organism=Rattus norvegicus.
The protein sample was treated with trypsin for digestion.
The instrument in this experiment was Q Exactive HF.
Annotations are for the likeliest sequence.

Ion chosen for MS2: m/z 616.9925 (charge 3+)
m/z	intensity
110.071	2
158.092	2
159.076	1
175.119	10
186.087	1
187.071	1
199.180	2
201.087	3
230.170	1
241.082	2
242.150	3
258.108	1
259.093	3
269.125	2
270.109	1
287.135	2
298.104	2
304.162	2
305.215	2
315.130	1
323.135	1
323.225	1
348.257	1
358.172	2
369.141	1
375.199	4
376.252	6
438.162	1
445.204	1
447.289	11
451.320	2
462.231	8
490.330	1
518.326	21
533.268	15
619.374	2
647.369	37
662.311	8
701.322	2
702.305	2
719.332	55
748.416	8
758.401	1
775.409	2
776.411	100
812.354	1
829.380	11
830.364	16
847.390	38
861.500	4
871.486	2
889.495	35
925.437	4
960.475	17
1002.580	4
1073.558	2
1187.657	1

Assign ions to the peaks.
y1: 175.119
y2: 304.162
y3: 375.199
y4: 462.231
y5: 533.268
y6: 662.311
y7: 719.332
y8: 847.390
y9: 960.475
y10: 1073.558
b1: 376.252
b2: 447.289
b3: 518.326
b4: 647.369
b5: 776.411
b6: 889.495
b7: 1002.580
b9: 1187.657
y1-NH3: 158.092
y2-NH3: 287.135
y3-NH3: 358.172
y4-NH3: 445.204
y7-H2O: 701.322
y7-NH3: 702.305
y8-H2O: 829.380
y8-NH3: 830.364
b5-H2O: 758.401
b6-H2O: 871.486
a1: 348.257
a3: 490.330
a4: 619.374
a5: 748.416
a6: 861.500
int. AS: 159.076
int. QG: 186.087
int. GE: 187.071
int. AE: 201.087
int. EE-H2O: 241.082
int. LQ: 242.150
int. GEA: 258.108
int. EE: 259.093
int. QGE: 315.130
whole tag: 305.215

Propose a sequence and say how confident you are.
(+304.21)-AAAEELLQGEASAER
Posterior probability: 99%

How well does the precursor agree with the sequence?
m/z (calc) = 616.9923; error = +0.4 ppm.

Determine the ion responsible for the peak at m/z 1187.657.
The ion observed at m/z 1187.657 is b9. It represents the first 9 residues (AAAEELLQG), charge 1+.

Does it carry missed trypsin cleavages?
None.